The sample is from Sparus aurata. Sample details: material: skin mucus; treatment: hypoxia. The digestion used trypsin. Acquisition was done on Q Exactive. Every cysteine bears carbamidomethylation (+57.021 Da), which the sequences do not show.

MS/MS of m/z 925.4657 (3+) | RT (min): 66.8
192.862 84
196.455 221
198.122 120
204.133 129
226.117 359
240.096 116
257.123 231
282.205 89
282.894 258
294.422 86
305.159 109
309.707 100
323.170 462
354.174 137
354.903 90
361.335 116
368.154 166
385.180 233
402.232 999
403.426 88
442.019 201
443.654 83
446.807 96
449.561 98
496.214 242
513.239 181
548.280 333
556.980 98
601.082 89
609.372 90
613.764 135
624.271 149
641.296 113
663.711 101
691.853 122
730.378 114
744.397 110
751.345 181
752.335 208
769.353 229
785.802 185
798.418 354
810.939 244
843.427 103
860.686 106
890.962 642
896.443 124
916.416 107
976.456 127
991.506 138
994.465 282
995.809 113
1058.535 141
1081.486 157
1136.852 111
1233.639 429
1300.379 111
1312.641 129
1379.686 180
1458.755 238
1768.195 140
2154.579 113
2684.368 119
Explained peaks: [(198.122, "int(QP-CO)"), (204.133, "y2"), (226.117, "int(QP)"), (240.096, "b2-NH3"), (257.123, "b2"), (323.170, "int(PQP)"), (354.174, "int(QQP)"), (368.154, "b3-NH3"), (385.180, "b3"), (402.232, "y4"), (496.214, "b4-NH3"), (513.239, "b4"), (548.280, "int(PQPPQ)"), (624.271, "b5-NH3"), (641.296, "b5"), (751.345, "b6-H2O"), (752.335, "b6-NH3"), (769.353, "b6"), (890.962, "y16++"), (976.456, "b8-H2O"), (991.506, "y9-NH3"), (994.465, "b8"), (1058.535, "y19-H2O++"), (1233.639, "y11"), (1458.755, "y13")]
Top hit: QQQQQQPQPPQPQPQQYTTIPTGK (confidence 0.90)
PTMs: none
Chemical formula: C120H188N36O40
Precursor error: -1.1 ppm
Cleavages seen: 10 of 23
Taxon: Sparus aurata
Precursor neutral mass: 2773.375 Da
Order taken from the database: P7-Q8, P9-Q11, P12-Q13, P14-I20, P21-T22, G23-K24